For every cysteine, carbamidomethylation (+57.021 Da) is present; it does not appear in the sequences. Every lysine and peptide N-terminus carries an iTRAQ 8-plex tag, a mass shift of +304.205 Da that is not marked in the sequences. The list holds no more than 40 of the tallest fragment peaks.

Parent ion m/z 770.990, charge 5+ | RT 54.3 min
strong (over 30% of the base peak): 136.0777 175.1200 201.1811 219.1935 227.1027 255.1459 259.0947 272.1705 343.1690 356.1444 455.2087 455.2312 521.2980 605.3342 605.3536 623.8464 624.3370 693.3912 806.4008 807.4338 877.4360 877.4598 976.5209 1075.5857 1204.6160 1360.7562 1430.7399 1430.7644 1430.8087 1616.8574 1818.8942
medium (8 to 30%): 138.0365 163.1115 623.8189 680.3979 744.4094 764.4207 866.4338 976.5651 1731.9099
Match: TDSRPSIANLAGEN[+0.9840]SFIDNLPEEVVANSYGLPR, tentative; alternatively TDSRPSIANLAGENSFIDNLPEEVVANSYGLPR with an M+1 precursor, doubtful; alternatively TDSRPSIANLAGENSFIDN[+0.9840]LPEEVVANSYGLPR, doubtful
Identified fragments under the best match: 356.1444 = int PEE | 259.0947 = int EE | 227.1027 = int PE | 255.1459 = y2-NH3 | 1430.7399 = y13 | 136.0777 = imm(Y) | 175.1200 = y1 | 877.4598 = y8 | 976.5209 = y9 | 623.8464 = b9++ | 1616.8574 = b13 | 1818.8942 = b15 | 1430.8087 = b11 | 605.3342 = y5 | 272.1705 = y2 | 1075.5857 = y10 | 1204.6160 = y11 | 806.4008 = y7 | 866.4338 = b14++ | 744.4094 = b12++ | 1731.9099 = b14 | 764.4207 = b4

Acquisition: Species: Arachis hypogaea. Sample details: run type: fraction series; material: shell; extract: high-pH reversed-phase peptide fraction; itraq channels: mixed treatment conditions. Protein cleavage by trypsin. The mass spectrometer used for acquisition was TripleTOF 5600.